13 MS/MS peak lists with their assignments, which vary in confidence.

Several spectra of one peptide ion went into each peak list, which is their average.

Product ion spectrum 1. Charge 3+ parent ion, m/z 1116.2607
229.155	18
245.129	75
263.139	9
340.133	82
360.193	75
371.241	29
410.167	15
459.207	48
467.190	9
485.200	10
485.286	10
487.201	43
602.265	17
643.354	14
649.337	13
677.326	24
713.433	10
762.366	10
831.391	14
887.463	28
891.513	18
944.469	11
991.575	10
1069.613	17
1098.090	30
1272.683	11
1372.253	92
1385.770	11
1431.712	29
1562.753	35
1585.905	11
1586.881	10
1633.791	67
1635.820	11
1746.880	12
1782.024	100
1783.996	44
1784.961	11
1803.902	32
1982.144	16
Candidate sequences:
#1 VGM[+15.9949]TR[+43.0058]IFTEDGVSIPVTVIEVEANRVTQVK	0.60
Fragment matches: 229.155: y(2)-NH3, 485.286: internal RVTQ, 713.433: y(6)-NH3, 891.513: y(16)++, 991.575: y(18)++, 1069.613: y(20)++, 1272.683: y(11), 1372.253: y(25)++, 1385.770: y(12), 1585.905: y(14), 1586.881: y(28)-H2O++, 1782.024: y(16), 1982.144: y(18)

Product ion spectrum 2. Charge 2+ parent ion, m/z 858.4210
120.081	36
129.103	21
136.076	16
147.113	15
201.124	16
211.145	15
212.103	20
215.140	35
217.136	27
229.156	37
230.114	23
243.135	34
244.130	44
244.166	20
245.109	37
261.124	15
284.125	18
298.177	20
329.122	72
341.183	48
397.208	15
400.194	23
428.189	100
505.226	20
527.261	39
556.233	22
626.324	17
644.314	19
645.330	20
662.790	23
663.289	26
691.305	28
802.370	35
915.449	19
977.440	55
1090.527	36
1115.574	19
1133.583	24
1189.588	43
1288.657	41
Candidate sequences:
#1 [+43.0058]-GNNVVVLGTQWGDEGK	0.99
Fragment matches: 129.103: y(1)-H2O, 147.113: y(1), 329.122: b(3), 400.194: a(4), 428.189: b(4), 505.226: y(5), 527.261: b(5), 626.324: b(6), 691.305: y(6), 977.440: y(9), 1090.527: y(10), 1189.588: y(11), 1288.657: y(12)

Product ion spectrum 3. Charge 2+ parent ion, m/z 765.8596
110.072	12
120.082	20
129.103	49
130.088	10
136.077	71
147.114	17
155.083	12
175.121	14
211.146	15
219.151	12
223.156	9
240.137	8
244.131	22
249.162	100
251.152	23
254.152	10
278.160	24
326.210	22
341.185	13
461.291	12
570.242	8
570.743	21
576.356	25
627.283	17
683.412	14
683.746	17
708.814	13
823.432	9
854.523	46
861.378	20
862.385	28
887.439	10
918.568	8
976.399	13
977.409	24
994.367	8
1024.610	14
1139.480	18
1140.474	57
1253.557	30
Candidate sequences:
#1 LYIYDHCPYCLK	0.60
Fragment matches: 110.072: imm(H), 129.103: y(1)-H2O, 130.088: y(1)-NH3, 136.077: imm(Y), 147.114: y(1), 249.162: a(2), 627.283: b(10)-H2O++, 1253.557: b(10)-H2O

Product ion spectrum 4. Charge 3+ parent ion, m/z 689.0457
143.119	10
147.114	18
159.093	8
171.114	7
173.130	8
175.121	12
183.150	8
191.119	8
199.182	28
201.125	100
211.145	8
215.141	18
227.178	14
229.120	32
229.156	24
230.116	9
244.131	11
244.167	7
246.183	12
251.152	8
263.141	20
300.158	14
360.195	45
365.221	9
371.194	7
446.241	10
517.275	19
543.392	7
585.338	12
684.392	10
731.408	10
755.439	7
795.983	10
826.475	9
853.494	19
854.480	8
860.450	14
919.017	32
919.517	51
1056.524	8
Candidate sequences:
#1 DIMDAGKLVTDELVIALVK with a sodium ion in place of a proton (+21.982 Da); the site is not settled	0.90
Fragment matches: 147.114: y(1), 201.125: a(2), 229.120: b(2), 229.156: y(2)-NH3, 246.183: y(2), 543.392: y(5), 795.983: y(15)++, 853.494: y(16)++, 919.017: y(17)++, 919.517: y(17)++ iso1

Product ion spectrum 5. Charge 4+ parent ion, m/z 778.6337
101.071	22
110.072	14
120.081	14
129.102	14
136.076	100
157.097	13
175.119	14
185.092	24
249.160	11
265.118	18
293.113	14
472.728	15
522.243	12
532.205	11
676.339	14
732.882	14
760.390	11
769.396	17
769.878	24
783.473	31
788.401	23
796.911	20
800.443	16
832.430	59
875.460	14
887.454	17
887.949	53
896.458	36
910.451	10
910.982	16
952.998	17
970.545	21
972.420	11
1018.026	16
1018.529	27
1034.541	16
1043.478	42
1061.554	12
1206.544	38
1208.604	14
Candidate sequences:
#1 YEEVSHNLAYIQ[+0.9840]AQLDEHGINAQIQAR	0.80
Fragment matches: 101.071: imm(Q), 110.072: imm(H), 136.076: imm(Y), 175.119: y(1), 265.118: a(2), 293.113: b(2), 522.243: b(9)++, 676.339: y(12)++, 732.882: y(13)++, 788.401: y(14)-NH3++, 796.911: y(14)++, 800.443: y(7), 832.430: y(15)++, 887.949: y(16)-H2O++, 970.545: y(9), 1043.478: b(9), 1206.544: b(10)

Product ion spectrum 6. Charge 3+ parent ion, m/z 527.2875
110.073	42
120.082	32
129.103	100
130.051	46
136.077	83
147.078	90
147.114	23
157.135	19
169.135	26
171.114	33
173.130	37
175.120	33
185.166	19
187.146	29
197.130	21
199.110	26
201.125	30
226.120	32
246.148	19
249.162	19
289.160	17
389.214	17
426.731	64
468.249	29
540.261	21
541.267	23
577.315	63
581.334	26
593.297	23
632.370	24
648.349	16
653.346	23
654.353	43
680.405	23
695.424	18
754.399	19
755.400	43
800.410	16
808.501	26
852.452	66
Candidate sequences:
#1 KQVWSVGYATELAK	0.60
Fragment matches: 120.082: b(2)-H2O++, 129.103: y(1)-H2O, 136.077: imm(Y), 147.114: y(1), 201.125: y(2)-NH3, 389.214: y(7)-H2O++, 426.731: y(8)++, 632.370: y(6), 653.346: y(12)-H2O++, 852.452: y(8)

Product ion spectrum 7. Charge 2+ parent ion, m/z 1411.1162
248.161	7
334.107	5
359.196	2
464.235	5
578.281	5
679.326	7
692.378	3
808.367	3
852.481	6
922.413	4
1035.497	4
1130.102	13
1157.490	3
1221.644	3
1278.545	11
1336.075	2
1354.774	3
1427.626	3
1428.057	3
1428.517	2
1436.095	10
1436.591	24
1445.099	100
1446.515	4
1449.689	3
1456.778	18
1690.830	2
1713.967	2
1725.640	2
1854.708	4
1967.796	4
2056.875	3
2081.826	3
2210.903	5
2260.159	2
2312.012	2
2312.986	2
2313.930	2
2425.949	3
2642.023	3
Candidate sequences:
#1 SMDLEQEC[+57.0215]EHLREELNETNSETK	0.90
Fragment matches: 248.161: y(2), 334.107: b(3), 359.196: y(3)-H2O, 464.235: y(4), 578.281: y(5), 679.326: y(6), 808.367: y(7), 922.413: y(8), 1035.497: y(9), 1278.545: b(21)-H2O++, 1449.689: y(12)

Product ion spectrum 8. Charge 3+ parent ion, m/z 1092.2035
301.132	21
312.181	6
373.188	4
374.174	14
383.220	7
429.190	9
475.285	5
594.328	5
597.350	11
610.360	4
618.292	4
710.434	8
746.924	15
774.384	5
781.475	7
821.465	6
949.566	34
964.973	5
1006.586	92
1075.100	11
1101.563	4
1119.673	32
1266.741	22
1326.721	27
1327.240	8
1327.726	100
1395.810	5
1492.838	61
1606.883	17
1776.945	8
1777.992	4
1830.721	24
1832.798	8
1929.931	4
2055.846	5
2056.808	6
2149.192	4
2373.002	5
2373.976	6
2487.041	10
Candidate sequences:
#1 INC[+57.0215]GLCYAAC[+57.0215]PQFGLNPEFIGPAAITLAHR	0.90
Fragment matches: 312.181: y(2), 373.188: internal PQF, 374.174: internal PEF, 383.220: y(3), 475.285: y(9)++, 597.350: y(5), 710.434: y(6), 746.924: y(14)++, 781.475: y(7), 949.566: y(9), 1006.586: y(10), 1075.100: y(20)++, 1119.673: y(11), 1266.741: y(12), 1492.838: y(14), 1606.883: y(15), 2149.192: y(20)

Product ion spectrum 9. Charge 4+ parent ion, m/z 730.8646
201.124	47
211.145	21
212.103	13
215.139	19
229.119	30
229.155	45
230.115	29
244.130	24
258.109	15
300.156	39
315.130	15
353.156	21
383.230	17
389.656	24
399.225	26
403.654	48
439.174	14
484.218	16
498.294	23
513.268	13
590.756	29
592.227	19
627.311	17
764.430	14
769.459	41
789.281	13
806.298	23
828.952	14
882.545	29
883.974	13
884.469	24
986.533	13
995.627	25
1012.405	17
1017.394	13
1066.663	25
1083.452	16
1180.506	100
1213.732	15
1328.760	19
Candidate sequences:
#1 QTGCAMLCAASVQEAQDFALISHIATLK	0.90
Fragment matches: 212.103: b(2)-H2O, 230.115: b(2), 315.130: internal AQD, 592.227: b(6), 764.430: y(14)++, 769.459: y(7), 828.952: y(15)++, 882.545: y(8), 883.974: y(16)-H2O++, 884.469: y(16)-NH3++, 995.627: y(9), 1066.663: y(10), 1213.732: y(11), 1328.760: y(12)

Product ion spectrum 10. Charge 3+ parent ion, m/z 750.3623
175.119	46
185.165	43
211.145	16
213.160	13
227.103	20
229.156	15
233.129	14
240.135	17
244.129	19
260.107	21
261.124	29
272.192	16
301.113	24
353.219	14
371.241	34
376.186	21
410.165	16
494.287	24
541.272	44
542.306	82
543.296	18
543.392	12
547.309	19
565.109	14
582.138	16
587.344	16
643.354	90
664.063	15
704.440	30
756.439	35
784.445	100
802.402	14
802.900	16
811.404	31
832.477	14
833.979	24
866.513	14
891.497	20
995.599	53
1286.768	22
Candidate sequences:
#1 DGPSAGIAM[+15.9949]CTALVSCLTGNPVR	0.60
Fragment matches: 175.119: y(1), 371.241: y(3), 410.165: b(5)-H2O, 542.306: y(5), 643.354: y(6), 756.439: y(7)

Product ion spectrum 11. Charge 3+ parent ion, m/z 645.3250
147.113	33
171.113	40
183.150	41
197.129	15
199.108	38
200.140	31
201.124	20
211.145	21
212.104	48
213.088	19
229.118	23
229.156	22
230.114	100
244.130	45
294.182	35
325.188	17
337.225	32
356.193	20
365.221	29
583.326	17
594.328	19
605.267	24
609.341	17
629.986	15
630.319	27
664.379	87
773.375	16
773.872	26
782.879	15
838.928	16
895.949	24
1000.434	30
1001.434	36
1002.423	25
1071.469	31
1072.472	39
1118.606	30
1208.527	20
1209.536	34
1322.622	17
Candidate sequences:
#1 TPNIQIIHAGLEC[+79.9663]GLFK	0.60
Fragment matches: 147.113: y(1), 171.113: a(2), 199.108: b(2), 294.182: y(2), 1000.434: y(9)-NH3, 1001.434: y(9)-NH3 iso1, 1002.423: y(9)-NH3 iso2

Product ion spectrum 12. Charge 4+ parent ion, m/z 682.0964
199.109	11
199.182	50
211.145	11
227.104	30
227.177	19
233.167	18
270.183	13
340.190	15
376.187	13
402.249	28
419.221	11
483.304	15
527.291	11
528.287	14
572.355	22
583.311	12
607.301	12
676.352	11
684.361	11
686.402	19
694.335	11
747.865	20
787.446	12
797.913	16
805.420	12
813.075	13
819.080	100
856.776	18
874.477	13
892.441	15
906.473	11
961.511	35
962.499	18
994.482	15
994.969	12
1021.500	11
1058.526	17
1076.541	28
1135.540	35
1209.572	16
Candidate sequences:
#1 ILPE[+43.9898]LKDDKEISSHDSSTNGLINR	0.90
#2 ILPELKDDKE[+43.9898]ISSHDSSTNGLINR	0.10
Localization is not certain.
Fragment matches (best match): 199.182: a(2), 211.145: internal LP, 227.177: b(2), 402.249: y(3), 572.355: y(5), 607.301: y(11)++, 686.402: y(6), 694.335: y(13)++, 787.446: y(7), 813.075: b(22)+++, 874.477: y(8), 961.511: y(9), 962.499: y(9) iso1, 994.482: y(18)++, 994.969: y(18)++ iso1, 1058.526: y(19)++, 1076.541: y(10)

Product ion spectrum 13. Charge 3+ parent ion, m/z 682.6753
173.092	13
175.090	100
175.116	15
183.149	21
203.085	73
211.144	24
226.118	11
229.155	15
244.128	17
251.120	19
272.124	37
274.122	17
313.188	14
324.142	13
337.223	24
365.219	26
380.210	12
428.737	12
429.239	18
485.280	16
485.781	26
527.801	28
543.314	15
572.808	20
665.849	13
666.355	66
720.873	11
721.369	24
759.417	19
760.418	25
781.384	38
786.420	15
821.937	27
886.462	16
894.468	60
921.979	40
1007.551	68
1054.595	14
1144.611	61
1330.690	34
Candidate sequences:
#1 AMAEALQ[+0.9840]WHLLDSGAIYR	0.99
Fragment matches: 175.090: a(2), 175.116: y(1), 203.085: b(2), 272.124: internal AEA, 274.122: b(3), 324.142: internal WH, 429.239: internal LLDS, 572.808: y(10)++, 665.849: y(11)++, 666.355: y(6), 721.369: y(12)-H2O++, 781.384: y(7), 894.468: y(8), 1007.551: y(9), 1144.611: y(10), 1330.690: y(11)

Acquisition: The sample analysed here came from Escherichia coli. Fragmentation method: HCD.